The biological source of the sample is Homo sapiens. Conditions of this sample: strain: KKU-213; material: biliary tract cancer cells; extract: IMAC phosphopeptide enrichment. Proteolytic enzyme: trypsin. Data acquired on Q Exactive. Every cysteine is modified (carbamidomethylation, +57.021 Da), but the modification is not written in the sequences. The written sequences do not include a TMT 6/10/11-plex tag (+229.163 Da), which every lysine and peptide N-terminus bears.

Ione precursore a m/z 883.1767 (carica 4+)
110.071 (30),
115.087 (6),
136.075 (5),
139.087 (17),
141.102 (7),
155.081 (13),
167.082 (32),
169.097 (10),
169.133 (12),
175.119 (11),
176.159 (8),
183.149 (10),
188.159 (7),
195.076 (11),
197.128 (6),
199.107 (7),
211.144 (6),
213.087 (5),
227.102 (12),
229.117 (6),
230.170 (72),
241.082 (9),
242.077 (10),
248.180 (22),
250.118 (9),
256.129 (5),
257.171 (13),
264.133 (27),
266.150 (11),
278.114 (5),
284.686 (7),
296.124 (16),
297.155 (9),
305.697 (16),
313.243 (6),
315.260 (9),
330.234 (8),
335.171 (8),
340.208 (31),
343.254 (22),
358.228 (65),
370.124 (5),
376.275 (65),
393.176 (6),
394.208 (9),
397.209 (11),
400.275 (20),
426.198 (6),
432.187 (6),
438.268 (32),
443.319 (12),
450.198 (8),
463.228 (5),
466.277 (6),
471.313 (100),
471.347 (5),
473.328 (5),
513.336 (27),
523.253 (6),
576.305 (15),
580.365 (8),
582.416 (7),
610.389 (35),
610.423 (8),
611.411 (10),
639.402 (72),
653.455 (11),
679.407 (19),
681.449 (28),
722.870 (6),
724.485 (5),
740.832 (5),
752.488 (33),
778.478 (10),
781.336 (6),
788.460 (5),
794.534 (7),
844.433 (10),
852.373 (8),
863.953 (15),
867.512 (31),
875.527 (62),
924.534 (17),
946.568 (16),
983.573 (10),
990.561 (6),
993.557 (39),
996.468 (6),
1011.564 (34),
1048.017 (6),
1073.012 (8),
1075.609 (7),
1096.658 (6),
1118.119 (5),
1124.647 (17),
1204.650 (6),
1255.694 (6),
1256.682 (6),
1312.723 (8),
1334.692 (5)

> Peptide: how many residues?
28 residues.

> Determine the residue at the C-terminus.
That is lysine (K).

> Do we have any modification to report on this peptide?
Yes. Modification entry: phosphorylation on S14 and phosphorylation on S25.

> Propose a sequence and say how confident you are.
QLPALDGSLMGPES(ph)PPAQEEEAPVS(ph)PHK
Est. probability: 99%

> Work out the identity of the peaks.
110.071 is immonium H, 141.102 is internal PA-CO, 155.081 is internal GP, 169.097 is internal PA, 169.133 is internal PV-CO, 183.149 is internal LP-CO, 197.128 is internal PV, 199.107 is internal PE-CO, 211.144 is internal LP, 227.102 is internal PE, 229.117 is internal LD, 230.170 is cleaved tag, 257.171 is y2^2, 266.150 is internal PPA, 297.155 is internal PAQ, 305.697 is y3^2, 330.234 is a1, 340.208 is y4-H3PO4^2, 358.228 is b1, 376.275 is y1, 394.208 is internal PPAQ, 397.209 is internal PALD, 426.198 is internal PAQE, 438.268 is y6-H3PO4^2, 443.319 is a2, 471.313 is b2, 513.336 is y2, 523.253 is internal PPAQE, 610.389 is y3, 611.411 is a4, 639.402 is b4, 679.407 is y4-H3PO4, 752.488 is b5, 778.478 is y5-H3PO4, 863.953 is y14-H3PO4^2, 867.512 is b6, 875.527 is y6-H3PO4, 924.534 is b7, 946.568 is y7-H3PO4, 983.573 is a8, 993.557 is b8-H2O, 1011.564 is b8, 1075.609 is y8-H3PO4, 1096.658 is a9, 1124.647 is b9, 1204.650 is y9-H3PO4, 1255.694 is b10, 1312.723 is b11

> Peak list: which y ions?
y1, y2 and y3.